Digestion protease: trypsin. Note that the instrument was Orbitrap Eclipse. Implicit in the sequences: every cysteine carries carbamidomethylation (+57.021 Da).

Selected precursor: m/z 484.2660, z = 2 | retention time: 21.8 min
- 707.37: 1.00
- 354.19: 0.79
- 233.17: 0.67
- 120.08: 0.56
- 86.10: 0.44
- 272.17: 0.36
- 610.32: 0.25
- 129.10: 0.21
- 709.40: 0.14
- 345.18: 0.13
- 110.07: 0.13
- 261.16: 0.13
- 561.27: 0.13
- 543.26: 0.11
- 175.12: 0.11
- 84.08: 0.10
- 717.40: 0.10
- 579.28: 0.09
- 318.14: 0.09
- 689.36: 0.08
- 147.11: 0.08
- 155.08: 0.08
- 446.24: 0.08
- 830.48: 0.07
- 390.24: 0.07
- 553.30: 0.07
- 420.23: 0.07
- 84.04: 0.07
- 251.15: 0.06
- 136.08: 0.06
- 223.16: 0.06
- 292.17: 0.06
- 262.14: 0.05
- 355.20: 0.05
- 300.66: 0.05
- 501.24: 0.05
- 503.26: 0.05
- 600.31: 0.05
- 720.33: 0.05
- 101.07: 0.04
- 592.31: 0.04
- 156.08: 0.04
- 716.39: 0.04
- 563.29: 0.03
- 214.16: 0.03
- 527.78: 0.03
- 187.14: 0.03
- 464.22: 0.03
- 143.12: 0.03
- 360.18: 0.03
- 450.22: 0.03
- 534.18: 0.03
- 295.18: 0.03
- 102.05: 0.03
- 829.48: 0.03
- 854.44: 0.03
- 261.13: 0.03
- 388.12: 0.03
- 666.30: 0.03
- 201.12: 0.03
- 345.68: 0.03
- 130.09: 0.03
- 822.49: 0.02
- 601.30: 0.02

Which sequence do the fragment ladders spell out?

Precursor neutral mass is 966.517 Da (m/z 484.2660, charge state 2+).

y ladder, starting at 19.018 for water plus a proton, read from the C-terminus:
y1 147.11: +128.09 = K
y2 262.14: +115.03 = D
y3 390.24: +128.10 = K
y4 553.30: +163.06 = Y
y5 610.32: +57.02 = G
y6 707.37: +97.05 = P
y7 854.44: +147.07 = F
Step from the final y ion to the whole peptide (MH+): 113.08 = L/I

LFPGYKDK is the matched peptide, and its calculated mass is 966.517 Da. The masses do not tell L from I, so that choice is not read from the ladders.

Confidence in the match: 0.99
Matched peaks: K-NH3 immonium (84.08); L/I immonium (86.10); F immonium (120.08); y1-H2O (129.10); y1-NH3 (130.09); Y immonium (136.08); y1 (147.11); internal-PG (155.08); a2 (233.17); b2 (261.16); y2 (262.14); internal-YK (292.17); internal-PGY (318.14); b6-NH3²⁺ (345.18); y6-NH3²⁺ (345.68); y6²⁺ (354.19); y3 (390.24); internal-PGYK (446.24); internal-GYKD (464.22); y4 (553.30); internal-PGYKD (561.27); y5-H2O (592.31); y5 (610.32); y6 (707.37); y7 (854.44)